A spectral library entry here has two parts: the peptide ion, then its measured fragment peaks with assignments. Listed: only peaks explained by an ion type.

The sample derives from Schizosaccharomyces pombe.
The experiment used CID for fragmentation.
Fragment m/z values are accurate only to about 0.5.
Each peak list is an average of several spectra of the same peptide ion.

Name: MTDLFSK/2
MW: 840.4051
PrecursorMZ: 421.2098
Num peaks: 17
205.1 12 a2
233.0 17 b2
330.3 3 b3-H2O
346.8 10 y6-H2O++
348.2 4 b3
381.3 9 y3
382.4 2 y3 13C
461.3 3 b4
476.4 11 y4-H2O
494.3 10 y4
495.3 3 y4 13C
608.4 3 b5
609.4 100 y5
610.3 28 y5 13C
692.5 4 y6-H2O
710.5 91 y6
711.4 29 y6 13C
Reliability: 0.98